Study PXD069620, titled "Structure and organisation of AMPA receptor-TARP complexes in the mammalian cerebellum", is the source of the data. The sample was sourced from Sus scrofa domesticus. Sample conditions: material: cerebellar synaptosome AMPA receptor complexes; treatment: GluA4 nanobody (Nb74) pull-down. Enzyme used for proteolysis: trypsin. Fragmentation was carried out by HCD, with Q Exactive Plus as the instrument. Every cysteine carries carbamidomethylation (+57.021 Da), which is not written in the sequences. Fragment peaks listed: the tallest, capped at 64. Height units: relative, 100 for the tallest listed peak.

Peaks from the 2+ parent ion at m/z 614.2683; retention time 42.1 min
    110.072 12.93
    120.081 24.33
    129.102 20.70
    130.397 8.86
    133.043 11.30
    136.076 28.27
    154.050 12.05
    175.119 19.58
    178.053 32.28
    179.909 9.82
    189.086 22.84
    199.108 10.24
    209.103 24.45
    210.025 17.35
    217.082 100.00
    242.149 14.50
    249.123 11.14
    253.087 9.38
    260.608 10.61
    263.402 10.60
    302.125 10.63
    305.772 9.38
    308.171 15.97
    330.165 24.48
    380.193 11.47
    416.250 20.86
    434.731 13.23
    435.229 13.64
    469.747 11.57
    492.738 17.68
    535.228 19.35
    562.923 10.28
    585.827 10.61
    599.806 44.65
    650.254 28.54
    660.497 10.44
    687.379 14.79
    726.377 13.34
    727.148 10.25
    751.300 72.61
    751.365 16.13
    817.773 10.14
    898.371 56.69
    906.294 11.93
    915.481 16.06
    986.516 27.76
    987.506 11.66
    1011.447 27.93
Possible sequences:
#1 SELFTDAECR | very strong, 99%
Elemental formula: C50H78N14O20S
Precursor error: -1.4 ppm
Bond coverage: 6 of 9
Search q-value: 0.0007
Observed mass: 1226.522 Da
Interpreted peaks:
y1 175.119
y4 535.228
y5 650.254
y6 751.300
y7 898.371
y8 1011.447
b2 217.082
b3 330.165
a2 189.086
internal-FT 249.123
imm F 120.081
imm C(cam) 133.043